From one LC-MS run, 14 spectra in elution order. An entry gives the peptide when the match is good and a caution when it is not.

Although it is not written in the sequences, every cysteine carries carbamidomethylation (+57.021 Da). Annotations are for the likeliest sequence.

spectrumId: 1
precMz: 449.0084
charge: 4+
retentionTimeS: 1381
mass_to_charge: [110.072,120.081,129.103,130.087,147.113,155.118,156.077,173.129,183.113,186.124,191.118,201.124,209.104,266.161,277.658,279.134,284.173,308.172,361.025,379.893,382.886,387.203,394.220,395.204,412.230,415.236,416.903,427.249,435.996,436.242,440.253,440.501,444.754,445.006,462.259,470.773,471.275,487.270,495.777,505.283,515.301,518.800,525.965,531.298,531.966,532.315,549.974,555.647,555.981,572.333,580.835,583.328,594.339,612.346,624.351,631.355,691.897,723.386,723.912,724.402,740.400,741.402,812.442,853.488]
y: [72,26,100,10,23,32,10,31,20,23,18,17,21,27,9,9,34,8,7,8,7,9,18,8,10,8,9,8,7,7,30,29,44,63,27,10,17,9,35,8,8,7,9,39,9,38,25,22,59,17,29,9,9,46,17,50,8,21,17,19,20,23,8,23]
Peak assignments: 147.113: y1 +K, 284.173: y2 +H, 412.230: y3 +Q, 612.346: y5 +TV, 740.400: y6 +Q, 853.488: y7 +L, 427.249: y7^2, 495.777: y8^2 +H, 531.298: y9^2 +A, 580.835: y10^2 +V, 631.355: y11^2 +T, 723.912: y13^2 +GK, 531.966: y14^3 +F, 555.647: y15^3 +A, 470.773: b9^2, 129.103: y1-H2O, 130.087: y1-NH3, 266.161: y2-H2O, 394.220: y3-H2O, 395.204: y3-NH3, 594.339: y5-H2O, 723.386: y6-NH3, 487.270: y8-NH3^2, 183.113: b2-NH3, 387.203: b4-NH3, 515.301: b5-NH3, 462.259: b9-NH3^2, 518.800: b10-NH3^2, 444.754: p-NH3^4, 173.129: int TV-CO, 186.124: int GK, 201.124: int TV, 209.104: int AH, 308.172: int VAH, 110.072: imm(H), 120.081: imm(F), 445.006: p-NH3^4+i
Assignment: KAFGKTVAHLQTVQHK (prob. 0.99)

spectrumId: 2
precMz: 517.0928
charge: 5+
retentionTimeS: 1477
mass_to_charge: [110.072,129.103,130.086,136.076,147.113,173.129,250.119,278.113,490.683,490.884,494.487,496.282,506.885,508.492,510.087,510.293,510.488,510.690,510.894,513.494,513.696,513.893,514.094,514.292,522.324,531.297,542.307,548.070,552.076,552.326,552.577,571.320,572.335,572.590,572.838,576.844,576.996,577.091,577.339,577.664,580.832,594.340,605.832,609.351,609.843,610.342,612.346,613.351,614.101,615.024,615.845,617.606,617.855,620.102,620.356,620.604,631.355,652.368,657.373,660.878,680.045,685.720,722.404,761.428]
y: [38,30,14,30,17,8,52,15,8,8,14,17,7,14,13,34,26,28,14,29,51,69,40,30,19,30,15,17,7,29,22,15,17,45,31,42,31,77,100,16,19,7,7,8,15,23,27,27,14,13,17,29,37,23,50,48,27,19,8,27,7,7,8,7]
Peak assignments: 147.113: y1 +K, 612.346: y5, 531.297: y9^2, 580.832: y10^2 +V, 631.355: y11^2 +T, 278.113: b2 +NY, 660.878: b11^2, 576.996: b15^3, 657.373: b17^3 +LQ, 129.103: y1-H2O, 130.086: y1-NH3, 594.340: y5-H2O, 722.404: y6-H2O, 652.368: b11-NH3^2, 250.119: a2, 513.494: p-H2O^5, 513.696: p-NH3^5, 110.072: imm(H), 136.076: imm(Y), 513.893: p-NH3^5+i, 514.094: p-NH3^5+2i, 514.292: p-NH3^5+3i
Assignment: NYVKQRKAFGKTVAHLQTVQHK (prob. 0.90)

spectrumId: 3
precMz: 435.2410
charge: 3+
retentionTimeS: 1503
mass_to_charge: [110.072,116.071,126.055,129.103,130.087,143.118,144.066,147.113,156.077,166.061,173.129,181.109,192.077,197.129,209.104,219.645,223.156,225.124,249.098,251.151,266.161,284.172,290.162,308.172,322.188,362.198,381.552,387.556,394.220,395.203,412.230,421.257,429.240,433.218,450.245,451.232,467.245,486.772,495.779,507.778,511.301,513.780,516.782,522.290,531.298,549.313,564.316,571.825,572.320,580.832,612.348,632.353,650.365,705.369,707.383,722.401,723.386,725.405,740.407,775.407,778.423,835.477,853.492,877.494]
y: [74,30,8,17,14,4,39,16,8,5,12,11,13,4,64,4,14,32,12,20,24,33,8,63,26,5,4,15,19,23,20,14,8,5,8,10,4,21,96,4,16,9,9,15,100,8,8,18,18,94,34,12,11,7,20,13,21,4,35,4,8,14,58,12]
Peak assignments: 147.113: y1 +K, 284.172: y2 +H, 412.230: y3 +Q, 511.301: y4 +V, 612.348: y5 +T, 740.407: y6 +Q, 853.492: y7 +L, 495.779: y8^2 +H, 531.298: y9^2 +A, 580.832: y10^2 +V, 387.556: y10^3, 144.066: b1 +[Acetyl]-T, 451.232: b4 +VAH, 564.316: b5 +L, 129.103: y1-H2O, 130.087: y1-NH3, 266.161: y2-H2O, 394.220: y3-H2O, 395.203: y3-NH3, 722.401: y6-H2O, 723.386: y6-NH3, 835.477: y7-H2O, 486.772: y8-H2O^2, 522.290: y9-H2O^2, 571.825: y10-H2O^2, 572.320: y10-NH3^2, 225.124: b2-H2O, 433.218: b4-H2O, 775.407: b7-H2O, 116.071: a1, 429.240: p-H2O^3, 181.109: int AH-CO, 209.104: int AH, 223.156: int HL-CO, 251.151: int HL, 308.172: int VAH, 322.188: int AHL, 421.257: int VAHL, 450.245: int AHLQ, 110.072: imm(H)
Assignment: [Acetyl]-TVAHLQTVQHK (prob. 0.99)

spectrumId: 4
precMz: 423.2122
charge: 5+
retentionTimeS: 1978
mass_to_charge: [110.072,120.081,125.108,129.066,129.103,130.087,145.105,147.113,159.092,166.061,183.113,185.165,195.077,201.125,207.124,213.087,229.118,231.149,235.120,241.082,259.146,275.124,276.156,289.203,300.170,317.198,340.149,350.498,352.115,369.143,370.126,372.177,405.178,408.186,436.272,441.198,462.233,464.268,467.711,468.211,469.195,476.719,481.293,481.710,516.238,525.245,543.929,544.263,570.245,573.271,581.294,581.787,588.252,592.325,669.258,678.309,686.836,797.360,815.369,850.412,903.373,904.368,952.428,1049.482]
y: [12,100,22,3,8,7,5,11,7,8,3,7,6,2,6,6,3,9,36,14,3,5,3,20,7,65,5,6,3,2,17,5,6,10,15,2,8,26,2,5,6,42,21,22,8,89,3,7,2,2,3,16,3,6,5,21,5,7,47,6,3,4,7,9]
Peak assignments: 147.113: y1 +K, 276.156: y2 +E, 462.233: y3 +W, 678.309: y5 +SE, 815.369: y6 +H, 408.186: y6^2, 952.428: y7 +H, 476.719: y7^2, 1049.482: y8 +P, 525.245: y8^2, 350.498: y8^3, 581.787: y9^2 +I, 129.103: y1-H2O, 130.087: y1-NH3, 573.271: y4-H2O, 797.360: y6-H2O, 467.711: y7-H2O^2, 516.238: y8-H2O^2, 686.836: y11-H2O^2, 300.170: b2-H2O, 201.125: int EV-CO, 207.124: int PH-CO, 229.118: int EV, 235.120: int PH, 275.124: int HH, 372.177: int PHH, 405.178: int FQE, 588.252: int PHHSE, 110.072: imm(H), 120.081: imm(F), 159.092: imm(W)
Assignment: [Acetyl]-KFFQEEVIPHHSEWEK (prob. 0.90)

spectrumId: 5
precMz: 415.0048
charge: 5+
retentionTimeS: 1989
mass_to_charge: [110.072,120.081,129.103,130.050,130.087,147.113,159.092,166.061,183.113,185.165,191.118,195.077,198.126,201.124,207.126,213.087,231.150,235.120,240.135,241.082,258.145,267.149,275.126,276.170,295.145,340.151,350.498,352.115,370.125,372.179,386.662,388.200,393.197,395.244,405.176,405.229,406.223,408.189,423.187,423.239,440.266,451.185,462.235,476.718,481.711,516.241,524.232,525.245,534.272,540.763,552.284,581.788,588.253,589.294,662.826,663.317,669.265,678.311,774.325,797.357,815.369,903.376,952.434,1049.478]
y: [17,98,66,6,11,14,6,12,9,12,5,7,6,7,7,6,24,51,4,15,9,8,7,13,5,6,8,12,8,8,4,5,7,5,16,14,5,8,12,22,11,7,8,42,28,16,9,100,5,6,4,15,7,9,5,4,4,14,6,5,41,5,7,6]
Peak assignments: 147.113: y1 +K, 462.235: y3 +WE, 678.311: y5 +SE, 815.369: y6 +H, 408.189: y6^2, 952.434: y7 +H, 476.718: y7^2, 1049.478: y8 +P, 525.245: y8^2, 350.498: y8^3, 581.788: y9^2 +I, 276.170: b2 +KF, 423.239: b3 +F, 552.284: b4 +Q[Deamidated], 129.103: y1-H2O, 130.087: y1-NH3, 258.145: y2-H2O, 797.357: y6-H2O, 516.241: y8-H2O^2, 405.229: b3-H2O, 534.272: b4-H2O, 663.317: b5-H2O, 395.244: a3, 207.126: int PH-CO, 235.120: int PH, 267.149: int FF-CO, 275.126: int HH, 295.145: int FF, 372.179: int PHH, 588.253: int PHHSE, 110.072: imm(H), 120.081: imm(F), 159.092: imm(W)
Assignment: KFFQ[Deamidated]EEVIPHHSEWEK (prob. 0.90); alternatively KFFQEEVIPHHSEWEK with an M+1 precursor (prob. 0.05)

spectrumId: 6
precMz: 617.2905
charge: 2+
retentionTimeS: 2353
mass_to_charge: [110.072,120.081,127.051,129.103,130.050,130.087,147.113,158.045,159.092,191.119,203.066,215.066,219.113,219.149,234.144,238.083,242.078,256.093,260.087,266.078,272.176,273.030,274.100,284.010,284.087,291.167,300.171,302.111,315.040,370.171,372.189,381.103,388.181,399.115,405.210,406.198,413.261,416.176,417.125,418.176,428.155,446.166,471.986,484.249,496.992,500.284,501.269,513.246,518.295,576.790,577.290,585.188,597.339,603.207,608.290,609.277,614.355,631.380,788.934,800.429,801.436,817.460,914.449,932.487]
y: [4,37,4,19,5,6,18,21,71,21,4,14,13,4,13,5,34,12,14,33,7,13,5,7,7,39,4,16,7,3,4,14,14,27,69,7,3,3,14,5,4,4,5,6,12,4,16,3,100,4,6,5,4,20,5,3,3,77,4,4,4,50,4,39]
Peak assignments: 147.113: y1 +K, 234.144: y2 +S, 291.167: y3 +G, 405.210: y4 +N, 518.295: y5 +L, 631.380: y6 +I, 817.460: y7 +W, 932.487: y8 +D, 158.045: b1 +[Acetyl]-D, 215.066: b2 +G, 417.125: b4 +SD, 603.207: b5 +W, 129.103: y1-H2O, 130.087: y1-NH3, 388.181: y4-NH3, 500.284: y5-H2O, 501.269: y5-NH3, 614.355: y6-NH3, 800.429: y7-NH3, 284.087: b3-H2O, 399.115: b4-H2O, 585.188: b5-H2O, 130.050: a1, 608.290: p-H2O^2, 203.066: int SD, 242.078: int GSD-H2O, 260.087: int GSD, 272.176: int WI-CO, 300.171: int WI, 372.189: int LNGS, 446.166: int GSDW, 159.092: imm(W), 801.436: y7-NH3+i
Assignment: [Acetyl]-DGSDWILNGSK (prob. 0.99)

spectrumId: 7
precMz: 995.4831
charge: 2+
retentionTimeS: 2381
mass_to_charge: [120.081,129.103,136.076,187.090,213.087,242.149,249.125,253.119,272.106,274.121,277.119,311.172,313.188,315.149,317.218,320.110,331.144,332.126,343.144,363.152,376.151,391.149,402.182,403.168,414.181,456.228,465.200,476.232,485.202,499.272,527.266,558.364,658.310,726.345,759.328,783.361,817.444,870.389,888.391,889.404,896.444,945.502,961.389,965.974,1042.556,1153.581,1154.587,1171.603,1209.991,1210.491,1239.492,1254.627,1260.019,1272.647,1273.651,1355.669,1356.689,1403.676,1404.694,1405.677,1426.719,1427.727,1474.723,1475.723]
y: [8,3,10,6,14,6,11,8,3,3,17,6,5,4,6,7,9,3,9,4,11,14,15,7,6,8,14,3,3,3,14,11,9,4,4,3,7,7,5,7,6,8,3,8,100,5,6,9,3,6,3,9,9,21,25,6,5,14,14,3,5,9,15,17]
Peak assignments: 317.218: y3 +GIK, 558.364: y5 +LQ, 817.444: y8 +GSD, 945.502: y10 +GA, 1042.556: y11 +P, 1171.603: y12 +E, 1272.647: y13 +T, 1403.676: y14 +M, 1474.723: y15 +A, 274.121: b2 +CI, 331.144: b3 +G, 402.182: b4 +A, 129.103: y1-H2O, 1153.581: y12-H2O, 1254.627: y13-H2O, 242.149: int IGA, 313.188: int GAIA, 485.202: int PGAGSD, 1154.587: y12-H2O+i, 1273.651: y13+i, 1475.723: y15+i
Assignment: CIGAIAMTEPGAGSDLQGIK with an M+1 precursor (prob. 0.90)

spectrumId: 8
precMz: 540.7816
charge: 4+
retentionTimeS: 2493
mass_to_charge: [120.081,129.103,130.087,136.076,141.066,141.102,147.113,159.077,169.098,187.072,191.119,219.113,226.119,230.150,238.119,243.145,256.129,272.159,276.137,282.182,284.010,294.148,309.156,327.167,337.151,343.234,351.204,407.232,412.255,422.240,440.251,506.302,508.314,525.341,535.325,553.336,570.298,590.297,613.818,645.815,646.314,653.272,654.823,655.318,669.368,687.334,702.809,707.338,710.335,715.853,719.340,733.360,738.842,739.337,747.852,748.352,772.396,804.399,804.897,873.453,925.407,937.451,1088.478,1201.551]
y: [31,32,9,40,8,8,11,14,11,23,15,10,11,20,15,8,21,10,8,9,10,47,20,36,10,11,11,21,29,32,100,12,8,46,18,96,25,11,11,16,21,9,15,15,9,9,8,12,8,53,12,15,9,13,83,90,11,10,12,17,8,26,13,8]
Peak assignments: 147.113: y1 +K, 294.148: y2 +M[Oxidation], 407.232: y3 +I, 570.298: y4 +Y, 733.360: y5 +Y, 937.451: y7 +GF, 590.297: y9^2 +NK, 654.823: y10^2 +E, 719.340: y11^2 +E, 747.852: y12^2 +G, 804.399: y13^2 +L, 282.182: b3 +LPA, 440.251: b5 +SA, 553.336: b6 +L, 129.103: y1-H2O, 130.087: y1-NH3, 230.150: y2-CH4SO, 276.137: y2-H2O, 343.234: y3-CH4SO, 506.302: y4-CH4SO, 873.453: y7-CH4SO, 645.815: y10-H2O^2, 710.335: y11-H2O^2, 715.853: y12-CH4SO^2, 738.842: y12-H2O^2, 739.337: y12-NH3^2, 772.396: y13-CH4SO^2, 351.204: b4-H2O, 422.240: b5-H2O, 535.325: b6-H2O, 412.255: a5, 525.341: a6, 141.066: int AS-H2O, 141.102: int PA-CO, 159.077: int AS, 169.098: int PA, 187.072: int GE, 238.119: int PAS-H2O, 243.145: int NK, 256.129: int PAS, 272.159: int SAL, 327.167: int PASA, 120.081: imm(F), 136.076: imm(Y), 646.314: y10-H2O^2+i, 748.352: y12^2+i, 804.897: y13^2+i
Assignment: LPASALLGEENKGFYYIM[Oxidation]K (prob. 0.99)

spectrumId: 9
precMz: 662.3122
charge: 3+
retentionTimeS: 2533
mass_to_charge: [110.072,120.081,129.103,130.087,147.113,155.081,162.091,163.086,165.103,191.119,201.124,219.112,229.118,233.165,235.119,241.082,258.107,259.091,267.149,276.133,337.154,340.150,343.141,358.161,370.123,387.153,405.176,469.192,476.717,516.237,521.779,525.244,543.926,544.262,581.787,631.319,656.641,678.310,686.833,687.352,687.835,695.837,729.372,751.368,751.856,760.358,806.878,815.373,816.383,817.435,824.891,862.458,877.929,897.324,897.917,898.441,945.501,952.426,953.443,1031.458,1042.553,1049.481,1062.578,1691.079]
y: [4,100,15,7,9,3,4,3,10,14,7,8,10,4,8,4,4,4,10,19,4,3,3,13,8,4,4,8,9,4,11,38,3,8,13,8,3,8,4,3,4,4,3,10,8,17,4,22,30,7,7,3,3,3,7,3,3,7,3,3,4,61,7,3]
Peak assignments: 147.113: y1 +K, 678.310: y5, 815.373: y6 +H, 952.426: y7 +H, 476.717: y7^2, 1049.481: y8 +P, 525.244: y8^2, 581.787: y9^2 +I, 631.319: y10^2 +V, 695.837: y11^2 +E, 760.358: y12^2 +E, 129.103: y1-H2O, 130.087: y1-NH3, 516.237: y8-H2O^2, 686.833: y11-H2O^2, 751.856: y12-NH3^2, 163.086: a1, 656.641: p-NH3^3, 201.124: int EV-CO, 229.118: int EV, 235.119: int PH, 241.082: int EE-H2O, 258.107: int QE, 259.091: int EE, 276.133: int FQ, 340.150: int EEV-H2O, 358.161: int EEV, 387.153: int QEE, 405.176: int FQE, 110.072: imm(H), 120.081: imm(F)
Assignment: [Carbamyl]-FFQEEVIPHHSEWEK (prob. 0.99)

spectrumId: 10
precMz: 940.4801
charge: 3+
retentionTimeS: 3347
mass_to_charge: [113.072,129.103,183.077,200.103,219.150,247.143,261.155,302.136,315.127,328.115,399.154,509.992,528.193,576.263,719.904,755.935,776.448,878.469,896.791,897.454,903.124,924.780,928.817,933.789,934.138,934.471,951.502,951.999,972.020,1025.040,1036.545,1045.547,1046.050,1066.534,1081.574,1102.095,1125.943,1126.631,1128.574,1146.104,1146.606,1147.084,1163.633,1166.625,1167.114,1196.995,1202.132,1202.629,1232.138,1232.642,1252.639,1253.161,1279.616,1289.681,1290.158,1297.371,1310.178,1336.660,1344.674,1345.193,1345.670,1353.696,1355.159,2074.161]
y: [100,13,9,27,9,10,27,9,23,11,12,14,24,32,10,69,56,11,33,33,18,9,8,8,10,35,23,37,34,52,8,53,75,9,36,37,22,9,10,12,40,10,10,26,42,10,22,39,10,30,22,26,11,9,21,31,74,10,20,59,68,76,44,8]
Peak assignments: 261.155: y2 +NK, 576.263: y5 +GEE, 1128.574: y11, 755.935: y14^2 +IRL, 951.502: y17^2 +FED, 1025.040: y18^2 +F, 1081.574: y19^2 +L, 1146.104: y20^2 +E, 1232.138: y22^2 +TA, 1289.681: y23^2 +D, 1353.696: y24^2 +Q, 129.103: y1-H2O, 1344.674: y24-H2O^2, 1345.193: y24-NH3^2, 934.471: p-H2O^3, 302.136: int TAE, 951.999: y17^2+i
Assignment: [Acetyl]-AQDTAELFFEDIRLPASALLGEENK (prob. 0.90)

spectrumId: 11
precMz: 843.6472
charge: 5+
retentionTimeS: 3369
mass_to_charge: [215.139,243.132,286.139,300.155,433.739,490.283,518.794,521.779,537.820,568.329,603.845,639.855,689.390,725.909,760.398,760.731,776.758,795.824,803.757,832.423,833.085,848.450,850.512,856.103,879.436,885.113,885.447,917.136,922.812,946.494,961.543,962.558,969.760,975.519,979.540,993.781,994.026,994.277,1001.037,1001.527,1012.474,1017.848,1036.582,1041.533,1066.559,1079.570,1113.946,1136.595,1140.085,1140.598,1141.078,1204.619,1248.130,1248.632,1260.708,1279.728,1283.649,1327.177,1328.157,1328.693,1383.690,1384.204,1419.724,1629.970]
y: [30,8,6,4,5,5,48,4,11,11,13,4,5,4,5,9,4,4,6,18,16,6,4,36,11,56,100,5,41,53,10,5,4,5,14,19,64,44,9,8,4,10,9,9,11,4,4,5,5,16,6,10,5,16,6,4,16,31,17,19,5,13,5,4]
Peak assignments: 1001.037: y16^2, 1066.559: y17^2 +M, 1140.085: y18^2 +F, 760.398: y18^3, 1204.619: y19^2 +E, 1248.130: y20^2 +S, 832.423: y20^3, 1283.649: y21^2 +A, 856.103: y21^3, 1327.177: y22^2 +S, 885.113: y22^3, 1383.690: y23^2 +I, 922.812: y23^3, 946.494: y24^3 +A, 1017.848: y26^3 +DV, 1041.533: y27^3 +A, 243.132: b2 +EL, 433.739: b7^2, 490.283: b8^2 +L, 639.855: b11^2 +IAD, 689.390: b12^2 +V, 848.450: b7-H2O, 961.543: b8-H2O, 537.820: b9-H2O^2, 1260.708: b11-H2O, 215.139: a2, 286.139: int ADV, 300.155: int IAD, 760.731: y18^3+i, 885.447: y22^3+i, 1384.204: y23^2+i
Assignment: ELPQERLLIADVAISASEFMFEETRNYVKQRKAFGK (prob. 0.90)

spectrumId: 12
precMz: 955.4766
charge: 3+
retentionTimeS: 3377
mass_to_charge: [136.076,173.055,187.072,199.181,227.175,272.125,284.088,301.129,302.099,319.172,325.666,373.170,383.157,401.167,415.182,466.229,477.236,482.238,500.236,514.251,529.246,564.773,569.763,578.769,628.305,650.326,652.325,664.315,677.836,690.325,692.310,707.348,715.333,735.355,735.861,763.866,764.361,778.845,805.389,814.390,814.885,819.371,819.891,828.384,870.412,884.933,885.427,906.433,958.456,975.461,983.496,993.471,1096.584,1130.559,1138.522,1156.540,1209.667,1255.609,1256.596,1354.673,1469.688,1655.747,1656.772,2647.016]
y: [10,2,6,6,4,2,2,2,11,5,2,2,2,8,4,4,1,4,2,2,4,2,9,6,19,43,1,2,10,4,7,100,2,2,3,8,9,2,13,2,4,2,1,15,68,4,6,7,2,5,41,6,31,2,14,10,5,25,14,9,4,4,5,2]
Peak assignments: 319.172: y3 +SGR, 482.238: y4 +Y, 650.326: y6 +PA, 325.666: y6^2, 707.348: y7 +G, 870.412: y8 +Y, 983.496: y9 +I, 1096.584: y10 +I, 1209.667: y11 +I, 529.246: b4, 692.310: b5 +Y, 805.389: b6 +I, 906.433: b7 +T, 993.471: b8 +S, 1156.540: b9 +Y, 578.769: b9^2, 1255.609: b10 +V, 628.305: b10^2, 1354.673: b11 +V, 677.836: b11^2, 1469.688: b12 +D, 735.355: b12^2, 763.866: b13^2 +G, 1655.747: b14 +E, 828.384: b14^2, 884.933: b15^2 +I, 690.325: y7-NH3, 975.461: b8-H2O, 1138.522: b9-H2O, 569.763: b9-H2O^2, 819.371: b14-H2O^2, 664.315: a5, 173.055: int DG, 187.072: int GE, 199.181: int II-CO, 227.175: int II, 272.125: int VDG, 284.088: int DGE-H2O, 301.129: int YH, 302.099: int DGE, 401.167: int VDGE, 415.182: int DGEI, 477.236: int YVVD, 136.076: imm(Y), 735.861: b12^2+i, 764.361: b13^2+i, 885.427: b15^2+i
Assignment: DLYHYITSYVVDGEIIIYGPAYSGR (prob. 0.50); alternatively DLYHYITSYVVDGQ[Deamidated]IIIYGPAYSGR (prob. 0.40)

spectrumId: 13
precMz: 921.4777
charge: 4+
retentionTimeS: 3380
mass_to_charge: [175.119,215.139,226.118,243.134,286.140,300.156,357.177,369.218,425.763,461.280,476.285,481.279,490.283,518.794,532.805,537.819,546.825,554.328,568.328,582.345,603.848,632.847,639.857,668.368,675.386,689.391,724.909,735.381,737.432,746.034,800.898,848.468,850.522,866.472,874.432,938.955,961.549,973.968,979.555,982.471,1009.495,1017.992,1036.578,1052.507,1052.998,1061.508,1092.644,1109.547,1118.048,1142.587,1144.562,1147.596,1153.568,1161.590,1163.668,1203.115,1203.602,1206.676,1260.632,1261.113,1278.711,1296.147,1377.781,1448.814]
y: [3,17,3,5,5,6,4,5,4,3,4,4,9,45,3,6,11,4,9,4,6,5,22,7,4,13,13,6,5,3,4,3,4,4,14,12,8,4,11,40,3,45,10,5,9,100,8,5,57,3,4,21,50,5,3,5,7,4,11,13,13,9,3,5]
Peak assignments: 175.119: y1 +R, 532.805: y8^2, 735.381: y11^2 +FEE, 800.898: y12^2 +M, 874.432: y13^2 +F, 938.955: y14^2 +E, 982.471: y15^2 +S, 1017.992: y16^2 +A, 1061.508: y17^2 +S, 1118.048: y18^2 +I, 1153.568: y19^2 +A, 1203.115: y20^2 +V, 1296.147: y22^2 +AD, 1147.596: y29^3, 243.134: b2 +EL, 866.472: b7, 979.555: b8 +L, 490.283: b8^2, 1092.644: b9 +I, 546.825: b9^2, 1163.668: b10 +A, 582.345: b10^2, 1278.711: b11 +D, 639.857: b11^2, 1377.781: b12 +V, 689.391: b12^2, 1448.814: b13 +A, 724.909: b13^2, 973.968: y15-NH3^2, 1052.507: y17-H2O^2, 1052.998: y17-NH3^2, 1109.547: y18-NH3^2, 1144.562: y19-H2O^2, 848.468: b7-H2O, 961.549: b8-H2O, 481.279: b8-H2O^2, 537.819: b9-H2O^2, 215.139: a2, 226.118: int PQ, 286.140: int ADV, 300.156: int IAD, 357.177: int ADVA, 737.432: int PQERLL
Assignment: ELPQERLLIADVAISASEFMFEETRNYVKQR (prob. 0.99)

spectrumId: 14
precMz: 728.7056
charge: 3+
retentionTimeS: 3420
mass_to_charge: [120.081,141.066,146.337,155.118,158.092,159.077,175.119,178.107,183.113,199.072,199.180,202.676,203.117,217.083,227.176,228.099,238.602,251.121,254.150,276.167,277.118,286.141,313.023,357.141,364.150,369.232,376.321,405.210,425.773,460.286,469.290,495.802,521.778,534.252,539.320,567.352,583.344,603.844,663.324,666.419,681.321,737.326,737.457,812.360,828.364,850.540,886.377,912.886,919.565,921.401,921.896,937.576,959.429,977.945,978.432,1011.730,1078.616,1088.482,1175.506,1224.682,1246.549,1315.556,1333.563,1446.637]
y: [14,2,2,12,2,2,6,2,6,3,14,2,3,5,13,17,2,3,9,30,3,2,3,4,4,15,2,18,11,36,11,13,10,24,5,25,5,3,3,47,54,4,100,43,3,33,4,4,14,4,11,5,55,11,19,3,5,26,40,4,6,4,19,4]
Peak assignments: 175.119: y1 +R, 276.167: y2 +T, 405.210: y3 +E, 534.252: y4 +E, 681.321: y5 +F, 812.360: y6 +M, 959.429: y7 +F, 1088.482: y8 +E, 1175.506: y9 +S, 1246.549: y10 +A, 1333.563: y11 +S, 158.092: y1-NH3, 1315.556: y11-H2O, 1078.616: b11-H2O, 141.066: int SA-H2O, 159.077: int SA, 199.072: int SE-H2O, 199.180: int LI-CO, 217.083: int SE, 227.176: int LI, 277.118: int EF, 286.141: int ADV, 364.150: int SEF, 120.081: imm(F)
Assignment: [Acetyl]-LLIADVAISASEFMFEETR (prob. 0.90)

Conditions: Sample organism: Homo sapiens. The proteins were cleaved with trypsin. Peptide fragmentation: HCD.